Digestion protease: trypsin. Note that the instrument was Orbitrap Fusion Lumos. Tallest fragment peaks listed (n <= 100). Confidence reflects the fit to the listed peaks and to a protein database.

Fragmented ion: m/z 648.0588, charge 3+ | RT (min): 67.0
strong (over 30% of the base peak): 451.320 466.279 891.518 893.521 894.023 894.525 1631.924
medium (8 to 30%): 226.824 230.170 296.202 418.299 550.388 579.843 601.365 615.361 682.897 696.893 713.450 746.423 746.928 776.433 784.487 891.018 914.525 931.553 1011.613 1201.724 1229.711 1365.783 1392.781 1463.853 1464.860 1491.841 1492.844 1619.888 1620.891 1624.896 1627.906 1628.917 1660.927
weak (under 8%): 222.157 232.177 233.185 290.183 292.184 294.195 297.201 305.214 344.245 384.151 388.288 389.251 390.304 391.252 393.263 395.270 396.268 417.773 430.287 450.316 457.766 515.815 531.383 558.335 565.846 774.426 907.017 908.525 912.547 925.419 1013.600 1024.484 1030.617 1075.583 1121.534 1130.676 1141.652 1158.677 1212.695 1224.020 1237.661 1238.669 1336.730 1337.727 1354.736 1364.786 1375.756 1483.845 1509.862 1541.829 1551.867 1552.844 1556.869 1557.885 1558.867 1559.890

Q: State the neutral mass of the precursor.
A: 1941.155 Da, found by subtracting 1.00728 from the m/z and multiplying the difference by 3.

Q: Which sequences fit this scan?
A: [TMTpro]-ILREDVQAYVK[TMTpro] - very strong, 99%

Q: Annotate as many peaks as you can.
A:
451.320: y1
550.388: y2
713.450: y3
784.487: y4
912.547: y5
1011.613: y6
418.299: b1
531.383: b2
344.245: b3++
931.553: b5
466.279: b5++
1030.617: b6
515.815: b6++
1158.677: b7
579.843: b7++
1229.711: b8
615.361: b8++
1392.781: b9
696.893: b9++
1491.841: b10
746.423: b10++
1237.661: y8-H2O
914.525: b5-NH3
457.766: b5-NH3++
1013.600: b6-NH3
1141.652: b7-NH3
1212.695: b8-NH3
1375.756: b9-NH3
390.304: a1
1130.676: a7
1201.724: a8
1364.786: a9
1463.853: a10
305.214: tag ion
746.928: b10++ 13C
1365.783: a9 13C
1464.860: a10 13C
1492.844: b10 13C

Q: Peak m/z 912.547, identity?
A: The signal at m/z 912.547 is annotated y5: the last 5 residues (QAYVK), charge 1+.